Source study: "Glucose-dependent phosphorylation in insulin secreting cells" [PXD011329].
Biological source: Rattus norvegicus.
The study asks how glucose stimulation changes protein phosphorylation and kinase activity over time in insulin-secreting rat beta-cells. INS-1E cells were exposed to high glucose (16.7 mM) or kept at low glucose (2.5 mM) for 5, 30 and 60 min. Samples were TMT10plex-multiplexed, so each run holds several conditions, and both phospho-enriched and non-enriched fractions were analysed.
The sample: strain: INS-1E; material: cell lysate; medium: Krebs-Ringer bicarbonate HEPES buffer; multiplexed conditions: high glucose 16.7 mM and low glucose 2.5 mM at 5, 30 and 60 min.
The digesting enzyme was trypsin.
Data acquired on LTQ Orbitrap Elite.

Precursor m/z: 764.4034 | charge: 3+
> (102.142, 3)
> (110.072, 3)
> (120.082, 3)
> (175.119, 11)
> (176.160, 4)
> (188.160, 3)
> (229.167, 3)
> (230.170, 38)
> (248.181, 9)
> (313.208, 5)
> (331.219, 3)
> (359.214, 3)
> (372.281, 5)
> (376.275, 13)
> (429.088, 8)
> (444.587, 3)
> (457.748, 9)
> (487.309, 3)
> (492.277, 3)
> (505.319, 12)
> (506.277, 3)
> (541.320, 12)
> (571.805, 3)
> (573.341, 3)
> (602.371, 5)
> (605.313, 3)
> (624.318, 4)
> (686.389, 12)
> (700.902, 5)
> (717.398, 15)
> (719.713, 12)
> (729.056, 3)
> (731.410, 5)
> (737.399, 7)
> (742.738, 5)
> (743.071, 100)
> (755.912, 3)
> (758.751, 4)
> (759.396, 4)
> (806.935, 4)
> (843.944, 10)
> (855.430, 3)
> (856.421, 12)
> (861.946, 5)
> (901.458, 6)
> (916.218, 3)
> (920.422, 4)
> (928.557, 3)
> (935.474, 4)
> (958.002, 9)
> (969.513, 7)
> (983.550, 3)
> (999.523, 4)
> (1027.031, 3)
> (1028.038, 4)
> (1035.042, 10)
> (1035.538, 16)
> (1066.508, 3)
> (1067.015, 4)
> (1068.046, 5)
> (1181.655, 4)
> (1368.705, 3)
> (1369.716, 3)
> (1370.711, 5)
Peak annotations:
376.275  y1
505.319  y2
717.398  y4
686.389  y10 2+
843.944  y13 2+
901.458  y14 2+
958.002  y15 2+
605.313  b3
920.422  b6
487.309  y2-H2O
571.805  y8-NH3 2+
541.320  b3-CH4SO
856.421  b6-CH4SO
969.513  b7-CH4SO
743.071  prec-CH4SO 3+
230.170  cleaved tag
Top candidate: (tmt)-M(ox)LDAEDIVNTARPDEK(tmt)
Estimated confidence: highly likely
Precursor error: +0.1 ppm | Explained intensity: 53% | Cleavages seen: 7 of 15 | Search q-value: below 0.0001 | Residues whose order the peaks leave open: A4-D6, I7-R12, P13-D14